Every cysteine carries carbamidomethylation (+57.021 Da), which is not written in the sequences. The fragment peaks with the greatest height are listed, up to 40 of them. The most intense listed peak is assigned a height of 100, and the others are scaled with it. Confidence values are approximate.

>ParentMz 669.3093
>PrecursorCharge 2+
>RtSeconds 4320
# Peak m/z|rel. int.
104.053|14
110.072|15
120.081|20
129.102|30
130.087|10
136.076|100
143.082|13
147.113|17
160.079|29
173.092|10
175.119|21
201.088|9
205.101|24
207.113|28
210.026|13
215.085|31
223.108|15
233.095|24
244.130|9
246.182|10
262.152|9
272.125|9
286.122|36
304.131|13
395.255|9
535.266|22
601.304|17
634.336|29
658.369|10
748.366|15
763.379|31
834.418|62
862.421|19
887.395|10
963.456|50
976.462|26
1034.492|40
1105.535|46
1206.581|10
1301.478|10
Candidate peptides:
1. MTAGE[Methyl]AEVCLSR: more likely than not, 65%
Measured neutral mass: 1336.604 Da
Assigned peaks: immonium M = 104.053 | int TA = 173.092 | y1+ = 175.119 | int GE[Methyl] = 201.088 | a2+ = 205.101 | b2-H2O+ = 215.085 | b2+ = 233.095 | y2+ = 262.152 | int AGE[Methyl] = 272.125 | b3-H2O+ = 286.122 | b3+ = 304.131 | y4+ = 535.266 | y5+ = 634.336 | y6+ = 763.379 | y7+ = 834.418 | y9+ = 1034.492 | y10+ = 1105.535 | y11+ = 1206.581

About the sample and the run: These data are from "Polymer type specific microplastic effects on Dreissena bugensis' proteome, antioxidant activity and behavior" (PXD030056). The sample analysed here came from Dreissena rostriformis bugensis. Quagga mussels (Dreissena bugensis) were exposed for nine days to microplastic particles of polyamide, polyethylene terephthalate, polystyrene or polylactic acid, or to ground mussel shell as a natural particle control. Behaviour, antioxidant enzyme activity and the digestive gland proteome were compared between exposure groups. Conditions of this sample: material: digestive gland. Digest: trypsin. Mass spectrometer: Q Exactive HF-X.